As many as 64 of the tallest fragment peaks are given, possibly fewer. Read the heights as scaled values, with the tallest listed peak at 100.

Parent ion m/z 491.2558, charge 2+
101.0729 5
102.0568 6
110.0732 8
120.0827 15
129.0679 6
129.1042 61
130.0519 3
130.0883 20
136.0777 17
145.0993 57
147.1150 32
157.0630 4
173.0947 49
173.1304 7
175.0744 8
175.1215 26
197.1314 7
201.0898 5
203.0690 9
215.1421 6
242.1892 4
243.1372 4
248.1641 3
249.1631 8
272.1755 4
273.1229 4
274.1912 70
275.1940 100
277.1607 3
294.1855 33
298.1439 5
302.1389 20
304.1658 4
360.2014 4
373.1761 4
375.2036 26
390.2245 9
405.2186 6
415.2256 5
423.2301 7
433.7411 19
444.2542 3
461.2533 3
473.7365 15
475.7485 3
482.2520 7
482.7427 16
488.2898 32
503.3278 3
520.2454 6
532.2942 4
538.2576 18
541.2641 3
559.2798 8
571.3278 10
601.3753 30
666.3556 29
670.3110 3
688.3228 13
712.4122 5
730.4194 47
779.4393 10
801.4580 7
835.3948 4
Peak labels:
147.1150,y1 +K
294.1855,y2 +F
423.2301,y3 +E
538.2576,y4 +D
666.3556,y5 +K
779.4393,y6 +I
390.2245,y6²⁺
433.7411,y7²⁺ +S
203.0690,b2 +N[+0.9840]S
444.2542,b4 +IK
559.2798,b5 +D
688.3228,b6 +E
835.3948,b7 +F
129.1042,y1-H2O
130.0883,y1-NH3
277.1607,y2-NH3
405.2186,y3-H2O
520.2454,y4-H2O
298.1439,b3-H2O
541.2641,b5-H2O
670.3110,b6-H2O
175.0744,a2
482.2520,precursor-H2O²⁺
482.7427,precursor-NH3²⁺
373.1761,internal KDE
102.0568,immonium E
120.0827,immonium F
Proposed peptide: N[+0.9840]SIKDEFK [0.99]
Mods: deamidation on N1; Molecular formula: C43H68N10O16; Monoisotopic mass: 980.4815 Da; Share of listed intensity explained: 37%; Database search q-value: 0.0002; Neutral mass: 980.497 Da; Order not shown by the fragments: none

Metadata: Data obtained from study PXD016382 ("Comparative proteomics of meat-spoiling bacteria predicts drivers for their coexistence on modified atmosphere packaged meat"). Recorded for this sample: material: bacterial cells; medium: meat simulation medium; time: exponential growth phase. Digestion was done with trypsin. Acquisition details: instrument Q Exactive HF-X, fragmentation HCD.